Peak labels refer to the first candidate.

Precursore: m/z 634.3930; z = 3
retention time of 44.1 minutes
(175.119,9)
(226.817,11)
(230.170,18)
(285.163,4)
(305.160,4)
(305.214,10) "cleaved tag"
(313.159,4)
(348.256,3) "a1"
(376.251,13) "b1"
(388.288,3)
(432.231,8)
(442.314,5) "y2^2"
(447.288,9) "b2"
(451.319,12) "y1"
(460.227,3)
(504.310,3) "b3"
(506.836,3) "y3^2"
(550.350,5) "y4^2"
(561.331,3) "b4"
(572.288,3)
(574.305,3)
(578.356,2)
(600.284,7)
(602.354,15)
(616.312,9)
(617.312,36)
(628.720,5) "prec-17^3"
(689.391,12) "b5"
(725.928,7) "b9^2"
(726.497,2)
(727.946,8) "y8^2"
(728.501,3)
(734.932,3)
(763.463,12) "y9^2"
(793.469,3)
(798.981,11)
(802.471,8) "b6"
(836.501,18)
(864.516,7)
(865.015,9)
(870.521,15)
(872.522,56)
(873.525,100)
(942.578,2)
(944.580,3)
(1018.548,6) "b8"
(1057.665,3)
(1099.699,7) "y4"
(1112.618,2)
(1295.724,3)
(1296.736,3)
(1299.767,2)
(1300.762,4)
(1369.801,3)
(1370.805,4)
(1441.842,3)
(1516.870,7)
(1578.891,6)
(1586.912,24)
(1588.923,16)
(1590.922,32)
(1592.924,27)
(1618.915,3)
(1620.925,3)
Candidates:
1. (tmtpro)-AAGGQLSEK(tmtpro)K(tmtpro): 99%
Modifications: a TMTpro tag on the N-terminus, a TMTpro tag on K9 and a TMTpro tag on K10 | Chemical formula: C65[13C]21H148N16[15N]6O24 | Precursor error: +0.4 ppm | Cleavages seen: 9 of 9 | Neutral mass: 1900.157 Da | Residues the ladder does not order: none

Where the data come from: enzyme=trypsin. The measurements were made on Orbitrap Fusion Lumos.